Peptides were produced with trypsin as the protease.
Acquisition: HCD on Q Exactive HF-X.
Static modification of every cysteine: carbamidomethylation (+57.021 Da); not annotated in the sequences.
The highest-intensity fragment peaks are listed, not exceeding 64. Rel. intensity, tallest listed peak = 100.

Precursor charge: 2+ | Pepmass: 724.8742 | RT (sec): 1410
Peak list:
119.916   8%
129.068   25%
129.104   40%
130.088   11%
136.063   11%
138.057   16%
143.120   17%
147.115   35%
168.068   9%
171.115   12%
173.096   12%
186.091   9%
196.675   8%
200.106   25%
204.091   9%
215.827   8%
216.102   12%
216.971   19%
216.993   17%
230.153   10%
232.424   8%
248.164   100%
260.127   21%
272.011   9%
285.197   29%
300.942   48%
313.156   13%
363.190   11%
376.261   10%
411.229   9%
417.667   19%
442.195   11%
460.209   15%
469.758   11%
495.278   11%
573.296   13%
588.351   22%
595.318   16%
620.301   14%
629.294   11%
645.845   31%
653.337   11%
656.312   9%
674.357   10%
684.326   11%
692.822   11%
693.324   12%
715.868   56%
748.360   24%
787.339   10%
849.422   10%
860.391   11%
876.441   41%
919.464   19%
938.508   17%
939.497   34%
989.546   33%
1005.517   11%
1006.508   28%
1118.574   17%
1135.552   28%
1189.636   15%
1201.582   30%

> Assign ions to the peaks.
  147.115 y1
  248.164 y2
  363.190 y3
  620.301 y5
  748.360 y6
  876.441 y7
  989.546 y8
  495.278 y8^2
  1118.574 y9
  1189.636 y10
  595.318 y10^2
  645.845 y11^2
  674.357 y12^2
  260.127 b3
  460.209 b5
  573.296 b6
  1201.582 b11
  129.104 y1-H2O
  130.088 y1-NH3
  230.153 y2-H2O
  313.156 b4-H2O
  442.195 b5-H2O
  715.868 precursor-H2O^2

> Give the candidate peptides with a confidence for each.
TGTAELKQEQDTK
Chance of being right: 0.99
Other candidates: none

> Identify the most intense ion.
The peak at m/z 248.164 belongs to y2, i.e. the last 2 residues (TK), charge 1+.